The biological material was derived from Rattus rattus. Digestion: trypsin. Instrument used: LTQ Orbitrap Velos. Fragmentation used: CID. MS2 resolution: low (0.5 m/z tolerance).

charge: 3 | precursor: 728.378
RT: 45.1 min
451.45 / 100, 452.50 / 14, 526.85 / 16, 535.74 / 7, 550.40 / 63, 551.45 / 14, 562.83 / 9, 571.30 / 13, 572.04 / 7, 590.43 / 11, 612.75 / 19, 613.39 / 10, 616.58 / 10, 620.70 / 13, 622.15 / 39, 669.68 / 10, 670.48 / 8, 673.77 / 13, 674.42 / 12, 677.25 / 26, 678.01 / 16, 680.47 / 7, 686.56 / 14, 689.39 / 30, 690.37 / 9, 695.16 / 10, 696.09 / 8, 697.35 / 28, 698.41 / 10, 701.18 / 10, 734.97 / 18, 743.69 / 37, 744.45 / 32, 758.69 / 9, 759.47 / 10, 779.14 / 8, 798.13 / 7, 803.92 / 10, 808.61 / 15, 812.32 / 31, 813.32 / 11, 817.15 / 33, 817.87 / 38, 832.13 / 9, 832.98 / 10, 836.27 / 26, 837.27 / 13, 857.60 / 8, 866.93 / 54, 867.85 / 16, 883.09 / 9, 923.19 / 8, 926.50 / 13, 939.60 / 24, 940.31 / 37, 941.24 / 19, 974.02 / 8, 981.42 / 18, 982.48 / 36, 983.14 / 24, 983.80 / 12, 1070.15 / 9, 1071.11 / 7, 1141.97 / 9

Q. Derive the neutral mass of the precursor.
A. Computed: 2182.112 Da. Method: (m/z − 1.00728) × 3.

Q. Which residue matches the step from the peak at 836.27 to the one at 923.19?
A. For a gap of 86.92, the match is serine (S), with residue mass 87.03.

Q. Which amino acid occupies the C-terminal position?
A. K, that is, lysine.

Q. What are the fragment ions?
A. [(451.45, "y1 +K(itraq8)"), (550.40, "y2 +V"), (697.35, "y3 +F"), (812.32, "y4 +D"), (674.42, "y9++"), (590.43, "b3 +(itraq8)-ADV"), (689.39, "b4 +V"), (836.27, "b5 +M(ox)"), (923.19, "b6 +S"), (535.74, "b7++ +M(ox)"), (571.30, "b8++ +A"), (622.15, "b9++ +T"), (686.56, "b10++ +E"), (743.69, "b11++ +D"), (817.15, "b12++ +F"), (866.93, "b13++ +V"), (680.47, "y3-NH3"), (526.85, "b7-H2O++"), (734.97, "b11-H2O++"), (452.50, "y1 13C"), (551.45, "y2 13C"), (690.37, "b4 13C"), (698.41, "y3 13C"), (813.32, "y4 13C"), (837.27, "b5 13C")]

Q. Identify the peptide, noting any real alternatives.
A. (itraq8)-ADVVM(ox)SM(ox)ATEDFVK(itraq8)
Reliability: 99%